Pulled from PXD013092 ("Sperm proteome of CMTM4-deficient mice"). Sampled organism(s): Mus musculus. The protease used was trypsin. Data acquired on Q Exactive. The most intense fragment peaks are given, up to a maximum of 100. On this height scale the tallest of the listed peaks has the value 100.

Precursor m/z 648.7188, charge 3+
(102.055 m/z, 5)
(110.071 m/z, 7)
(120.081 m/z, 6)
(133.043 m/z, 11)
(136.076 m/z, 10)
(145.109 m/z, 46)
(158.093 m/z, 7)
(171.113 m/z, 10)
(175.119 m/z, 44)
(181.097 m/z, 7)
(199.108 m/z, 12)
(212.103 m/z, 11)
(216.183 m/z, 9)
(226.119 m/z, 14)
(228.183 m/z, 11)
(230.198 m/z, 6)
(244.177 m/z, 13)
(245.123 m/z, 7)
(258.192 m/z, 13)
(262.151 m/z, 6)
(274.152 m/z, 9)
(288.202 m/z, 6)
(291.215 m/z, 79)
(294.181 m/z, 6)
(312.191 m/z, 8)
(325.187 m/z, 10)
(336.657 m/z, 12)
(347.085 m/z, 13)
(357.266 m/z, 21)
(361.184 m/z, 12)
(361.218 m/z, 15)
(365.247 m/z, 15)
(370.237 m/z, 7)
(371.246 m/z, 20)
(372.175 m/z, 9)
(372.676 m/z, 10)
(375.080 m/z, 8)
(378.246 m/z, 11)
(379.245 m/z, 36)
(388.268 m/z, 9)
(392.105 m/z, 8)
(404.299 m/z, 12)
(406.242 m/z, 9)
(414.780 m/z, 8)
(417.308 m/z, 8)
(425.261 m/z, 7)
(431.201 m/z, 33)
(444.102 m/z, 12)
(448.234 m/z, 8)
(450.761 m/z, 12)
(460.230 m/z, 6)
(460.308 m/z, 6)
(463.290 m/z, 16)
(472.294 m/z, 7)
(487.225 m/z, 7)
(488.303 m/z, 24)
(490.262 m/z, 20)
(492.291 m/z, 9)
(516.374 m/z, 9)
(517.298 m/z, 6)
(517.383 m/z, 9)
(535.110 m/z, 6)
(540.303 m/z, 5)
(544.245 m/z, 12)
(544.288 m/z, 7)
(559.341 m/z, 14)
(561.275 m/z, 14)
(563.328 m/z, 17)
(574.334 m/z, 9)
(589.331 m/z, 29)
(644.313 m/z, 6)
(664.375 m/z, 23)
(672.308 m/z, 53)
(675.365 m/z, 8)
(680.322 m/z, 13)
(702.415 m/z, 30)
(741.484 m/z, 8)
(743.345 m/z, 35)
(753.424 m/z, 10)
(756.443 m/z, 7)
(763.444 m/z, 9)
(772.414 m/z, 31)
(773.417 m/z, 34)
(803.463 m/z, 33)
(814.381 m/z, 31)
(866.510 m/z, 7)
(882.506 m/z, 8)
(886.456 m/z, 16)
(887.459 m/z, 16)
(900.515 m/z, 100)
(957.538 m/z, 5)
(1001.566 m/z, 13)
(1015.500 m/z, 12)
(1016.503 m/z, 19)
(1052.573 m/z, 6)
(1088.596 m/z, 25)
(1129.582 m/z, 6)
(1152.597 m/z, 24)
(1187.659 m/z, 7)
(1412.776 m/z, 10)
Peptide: [iTRAQ4plex]-K[iTRAQ4plex]VP[Oxidation]QVSTPTLVEVSR
Estimated confidence: 70%
Observed mass: 1943.135 Da
Peak labels:
175.119 → y_1 +R
262.151 → y_2 +S
361.218 → y_3 +V
490.262 → y_4 +E
589.331 → y_5 +V
702.415 → y_6 +L
803.463 → y_7 +T
900.515 → y_8 +P
450.761 → y_8²⁺
1001.566 → y_9 +T
1088.596 → y_10 +S
1187.659 → y_11 +V
417.308 → b_1 +[iTRAQ4plex]-K[iTRAQ4plex]
516.374 → b_2 +V
379.245 → b_4²⁺ +P[Oxidation]Q
472.294 → b_6²⁺ +VS
158.093 → y_1-NH3
245.123 → y_2-NH3
882.506 → y_8-H2O
370.237 → b_4-H2O²⁺
463.290 → b_6-H2O²⁺
294.181 → int(PTL-H2O)
312.191 → int(PTL)
540.303 → int(PTLVE)
102.055 → imm E
145.109 → whole tag